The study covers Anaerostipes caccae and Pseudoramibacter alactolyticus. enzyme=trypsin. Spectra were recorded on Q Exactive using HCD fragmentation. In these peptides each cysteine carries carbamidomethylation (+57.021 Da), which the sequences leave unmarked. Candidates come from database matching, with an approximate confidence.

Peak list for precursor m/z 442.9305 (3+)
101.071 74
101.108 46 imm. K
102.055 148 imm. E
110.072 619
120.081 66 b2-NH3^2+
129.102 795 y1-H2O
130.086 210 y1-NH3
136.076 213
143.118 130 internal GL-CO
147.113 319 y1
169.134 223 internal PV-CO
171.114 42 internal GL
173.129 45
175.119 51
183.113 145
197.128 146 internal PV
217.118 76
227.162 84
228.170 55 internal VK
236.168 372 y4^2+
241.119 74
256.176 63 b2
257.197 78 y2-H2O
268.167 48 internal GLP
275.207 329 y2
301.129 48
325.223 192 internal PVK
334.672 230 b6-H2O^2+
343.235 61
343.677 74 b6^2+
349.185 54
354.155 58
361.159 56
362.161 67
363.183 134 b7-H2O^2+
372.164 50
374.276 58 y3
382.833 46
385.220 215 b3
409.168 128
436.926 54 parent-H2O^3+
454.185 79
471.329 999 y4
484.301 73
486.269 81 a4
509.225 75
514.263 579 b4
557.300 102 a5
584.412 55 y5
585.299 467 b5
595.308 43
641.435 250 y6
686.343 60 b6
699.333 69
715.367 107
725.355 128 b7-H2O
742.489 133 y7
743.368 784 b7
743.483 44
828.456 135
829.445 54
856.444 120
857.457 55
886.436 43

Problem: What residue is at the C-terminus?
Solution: Lysine, K.

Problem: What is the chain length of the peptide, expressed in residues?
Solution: The peptide has 12 residues.

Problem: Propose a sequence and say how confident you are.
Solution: RVEEATGLPVKK
Chance of being right: 99%
Close rivals: none

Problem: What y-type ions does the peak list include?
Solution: y1, y2, y3, y4, y5, y6 and y7.

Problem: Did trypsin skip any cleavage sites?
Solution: n = 2; after R1 and K11.

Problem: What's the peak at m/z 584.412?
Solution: You are looking at y5 at m/z 584.412, which corresponds to the last 5 residues (LPVKK), charge 1+.